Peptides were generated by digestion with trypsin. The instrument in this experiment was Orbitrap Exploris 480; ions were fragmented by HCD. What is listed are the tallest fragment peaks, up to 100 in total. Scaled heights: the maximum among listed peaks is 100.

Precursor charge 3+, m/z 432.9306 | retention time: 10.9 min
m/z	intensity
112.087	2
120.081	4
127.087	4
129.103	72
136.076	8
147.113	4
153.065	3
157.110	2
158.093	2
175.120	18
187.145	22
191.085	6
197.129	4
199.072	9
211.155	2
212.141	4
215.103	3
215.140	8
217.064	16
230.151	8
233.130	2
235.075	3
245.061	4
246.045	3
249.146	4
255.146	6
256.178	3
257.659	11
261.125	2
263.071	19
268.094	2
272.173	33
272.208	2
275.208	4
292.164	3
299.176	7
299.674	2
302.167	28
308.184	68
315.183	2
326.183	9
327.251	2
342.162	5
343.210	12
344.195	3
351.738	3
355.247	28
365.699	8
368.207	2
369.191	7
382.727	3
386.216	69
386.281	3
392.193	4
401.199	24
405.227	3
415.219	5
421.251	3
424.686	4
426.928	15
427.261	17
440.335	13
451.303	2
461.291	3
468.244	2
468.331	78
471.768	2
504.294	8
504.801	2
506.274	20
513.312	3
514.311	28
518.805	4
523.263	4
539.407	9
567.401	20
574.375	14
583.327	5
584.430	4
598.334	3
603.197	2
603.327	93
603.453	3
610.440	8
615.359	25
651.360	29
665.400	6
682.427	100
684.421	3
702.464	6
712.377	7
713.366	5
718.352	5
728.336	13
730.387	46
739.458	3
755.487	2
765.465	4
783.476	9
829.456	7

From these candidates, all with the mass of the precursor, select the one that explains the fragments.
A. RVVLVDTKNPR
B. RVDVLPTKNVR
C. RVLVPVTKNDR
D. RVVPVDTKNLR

Answer: A (RVVLVDTKNPR).

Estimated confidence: 0.99
Peak annotations:
imm R-NH3	112.09
y(1)-H2O+	157.11
y(1)-NH3+	158.09
y(1)+	175.12
int TK-H2O	212.14
int VD	215.10
int TK	230.15
y(4)-NH3++	249.15
y(2)-NH3+	255.15
b(2)+	256.18
y(4)++	257.66
y(2)+	272.17
y(5)-H2O++	299.18
y(5)-NH3++	299.67
y(5)++	308.18
int TKN-H2O	326.18
a(3)+	327.25
int TKN	344.20
b(3)+	355.25
y(6)++	365.70
y(3)-H2O+	368.21
y(3)-NH3+	369.19
y(3)+	386.22
parent-H2O+++	426.93
parent-NH3+++	427.26
a(4)+	440.34
b(4)-NH3+	451.30
b(4)+	468.33
b(9)-NH3++	504.80
b(9)++	513.31
y(4)+	514.31
a(5)+	539.41
b(5)+	567.40
y(5)-NH3+	598.33
y(5)+	615.36
b(6)-NH3+	665.40
b(6)+	682.43
y(6)-H2O+	712.38
y(6)-NH3+	713.37
y(6)+	730.39
b(7)-H2O+	765.47
b(7)+	783.48
y(7)+	829.46